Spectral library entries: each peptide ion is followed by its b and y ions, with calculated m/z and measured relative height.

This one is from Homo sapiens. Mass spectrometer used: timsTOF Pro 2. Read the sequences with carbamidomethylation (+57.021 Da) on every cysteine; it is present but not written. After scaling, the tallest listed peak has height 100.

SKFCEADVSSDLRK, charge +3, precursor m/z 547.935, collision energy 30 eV
309.682/35 y5 2+;416.298/68 y3;523.233/18 b4;531.325/34 y4;618.357/71 y5
652.276/15 b5;705.389/15 y6;713.835/100 y12 2+;723.313/66 b6;838.340/44 b7

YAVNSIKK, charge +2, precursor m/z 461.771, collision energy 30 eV
235.108/37 b2;275.208/100 y2;388.292/59 y3;475.324/44 y4;589.367/52 y5
688.435/94 y6;759.472/59 y7

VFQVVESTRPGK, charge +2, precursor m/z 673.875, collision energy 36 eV
375.203/100 b3;457.288/9 y4;474.271/8 b4;645.368/9 y6;702.382/16 b6
774.410/33 y7;873.479/49 y8;972.547/47 y9;1046.563/25 b9;1100.606/28 y10

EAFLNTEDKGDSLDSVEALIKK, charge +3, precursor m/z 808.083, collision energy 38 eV
275.208/48 y2;348.155/55 b3;388.292/10 y3;461.239/24 b4;501.376/30 y4
572.413/25 y5;575.282/100 b5;601.853/15 y11 2+;701.456/9 y6;800.524/41 y7
805.373/10 b7;809.438/71 y15 2+;811.863/56 b15 2+;873.960/67 y16 2+;887.556/9 y8
924.483/33 y17 2+;961.437/23 b18 2+;981.505/46 y18 2+;1002.583/10 y9;1038.047/72 y19 2+
1111.581/45 y20 2+;1115.667/10 y10;1202.699/9 y11;1220.543/9 b11;1374.747/31 y13

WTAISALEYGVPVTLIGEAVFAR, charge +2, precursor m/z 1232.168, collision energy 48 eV
359.171/22 b3;393.224/27 y3;472.255/14 b4;492.293/11 y4;559.287/21 b5
563.330/11 y5;630.325/25 b6;692.373/18 y6;743.409/23 b7;749.394/23 y7
862.478/19 y8;872.451/17 b8;975.562/4 y9;1035.515/11 b9;1076.610/5 y10
1092.536/23 b10;1175.678/5 y11;1191.604/44 b11;1272.731/100 y12;1371.799/5 y13
1387.726/23 b13;1428.821/26 y14;1591.884/4 y15

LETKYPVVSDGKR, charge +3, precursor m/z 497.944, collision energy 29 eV
243.134/23 b2;303.214/6 y2;331.185/54 y6 2+;344.182/45 b3;360.235/94 y3
429.246/88 y8 2+;472.277/28 b4;475.262/33 y4;510.777/38 y9 2+;562.294/67 y5
574.825/27 y10 2+;625.349/18 y11 2+;635.340/100 b5;661.363/59 y6;732.393/25 b6
760.431/18 y7;831.461/41 b7;857.484/71 y8;1020.547/36 y9

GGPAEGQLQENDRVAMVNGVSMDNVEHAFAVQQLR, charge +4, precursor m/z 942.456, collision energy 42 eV
212.103/59 b3;283.140/77 b4;412.183/52 b5;416.262/28 y3;469.204/54 b6
535.299/100 y9 2+;597.263/32 b7;643.389/30 y5;676.813/23 b13 2+;710.347/26 b8
714.426/48 y6;861.494/46 y7;872.925/29 y15 2+;932.531/25 y8;950.970/39 y17 2+
1057.526/46 y19 2+;1069.590/10 y9;1123.046/12 y20 2+;1198.633/21 y10;1343.663/50 y24 2+
1522.724/26 b15;1526.771/10 y13

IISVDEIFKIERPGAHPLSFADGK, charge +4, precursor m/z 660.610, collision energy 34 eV
227.175/26 b2;319.161/17 y3;390.198/100 y4;486.251/57 y9 2+;537.267/12 y5
624.299/55 y6;676.857/50 y13 2+;737.383/75 y7;741.378/24 y14 2+;797.920/50 y15 2+
834.436/72 y8;861.968/70 y16 2+;935.502/26 y17 2+;971.495/12 y9;992.044/11 y18 2+
1008.568/11 b18 2+;1045.593/23 b9;1056.565/31 y19 2+;1114.079/32 y20 2+;1163.613/28 y21 2+
1481.750/51 y14

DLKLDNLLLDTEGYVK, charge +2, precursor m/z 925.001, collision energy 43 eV
246.181/57 y2;357.213/12 b3;409.245/82 y3;466.266/38 y4;470.297/50 b4
585.324/12 b5;595.309/35 y5;696.356/100 y6;699.367/54 b6;811.383/96 y7
812.451/44 b7;924.467/68 y8;925.535/32 b8;1037.551/30 y9;1038.619/27 b9
1150.635/68 y10;1153.646/68 b10;1264.678/32 y11;1379.705/55 y12;1383.737/13 b12
1440.758/12 b13;1492.789/12 y13;1620.884/29 y14

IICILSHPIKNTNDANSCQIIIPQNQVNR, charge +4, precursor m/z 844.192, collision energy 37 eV
379.699/25 y6 2+;387.206/10 b3;388.230/19 y3;419.236/23 b7 2+;428.225/36 y7 2+
484.767/28 y8 2+;500.290/6 b4;516.289/22 y4;613.374/18 b5;630.332/22 y5
645.374/21 b11 2+;700.406/7 b6;758.390/12 y6;810.432/11 b14 2+;837.465/10 b7
855.443/100 y7;902.972/38 b16 2+;946.488/11 b17 2+;968.527/30 y8;1026.504/22 b18 2+
1047.602/14 b9;1081.611/20 y9;1090.533/31 b19 2+;1147.075/24 b20 2+;1175.697/11 b10
1194.695/12 y10;1203.617/12 b21 2+;1260.159/30 b22 2+;1494.278/5 y26 2+;1683.859/27 y14

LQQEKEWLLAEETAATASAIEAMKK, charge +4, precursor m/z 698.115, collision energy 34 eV
314.177/44 b5 2+;360.210/100 y6 2+;370.208/48 b3;406.248/27 y3;471.738/20 b7 2+
474.763/32 y9 2+;477.285/39 y4;499.251/21 b4;528.280/24 b8 2+;560.805/33 y11 2+
606.328/23 y5;620.340/59 b10 2+;627.346/12 b5;646.848/39 y13 2+;711.369/50 y14 2+
719.412/37 y6;756.389/35 b6;775.890/11 y15 2+;790.449/10 y7;867.951/11 y17 2+
877.481/10 y8;942.468/30 b7;948.518/50 y9;1000.502/52 b18 2+;1049.566/20 y10
1055.552/39 b8;1092.563/18 b20 2+;1120.603/8 y11;1191.640/20 y12;1210.623/19 y22 2+
1292.688/9 y13;1550.773/24 y15;1621.810/11 y16

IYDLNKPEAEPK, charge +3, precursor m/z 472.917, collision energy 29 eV
244.166/58 y2;392.182/29 b3;399.721/22 y7 2+;444.245/43 y4;652.330/100 y11 2+
670.341/14 y6;747.404/38 b6;798.436/23 y7